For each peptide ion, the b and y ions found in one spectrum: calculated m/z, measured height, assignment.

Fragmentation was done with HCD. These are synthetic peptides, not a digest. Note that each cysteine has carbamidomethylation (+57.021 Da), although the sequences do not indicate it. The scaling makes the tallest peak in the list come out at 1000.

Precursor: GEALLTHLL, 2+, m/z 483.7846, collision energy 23
835.467: 80 b8 / 780.498: 820 y7 / 722.383: 70 b7 / 709.461: 530 y6 / 596.377: 1000 y5 /
585.324: 10 b6 / 483.293: 680 y4 / 418.237: 10 b8++ / 390.753: 130 y7++ / 382.245: 180 y3 /
371.193: 290 b4 / 361.695: 20 b7++ / 355.234: 60 y6++ / 258.108: 820 b3 / 245.186: 60 y2 /
187.071: 870 b2 / 132.102: 60 y1

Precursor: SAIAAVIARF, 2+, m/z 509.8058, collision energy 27
860.535: 130 y8 / 853.525: 70 b9 / 747.451: 1000 y7 / 676.414: 780 y6 / 626.387: 20 b7 /
605.377: 560 y5 / 513.303: 90 b6 / 506.309: 500 y4 / 430.771: 80 y8++ / 427.266: 30 b9++ /
414.235: 200 b5 / 393.224: 210 y3 / 343.198: 240 b4 / 322.187: 70 y2 / 272.160: 540 b3 /
166.086: 240 y1 / 159.076: 180 b2

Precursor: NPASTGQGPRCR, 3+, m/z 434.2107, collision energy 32
593.791: 90 y11++ / 545.265: 770 y10++ / 509.746: 1000 y9++ / 466.230: 450 y8++ / 415.706: 440 y7++ /
387.195: 60 y6++ / 335.150: 20 y2 / 323.166: 60 y5++ / 294.655: 10 y4++ / 283.140: 10 b3 /
212.103: 120 b2 / 175.119: 50 y1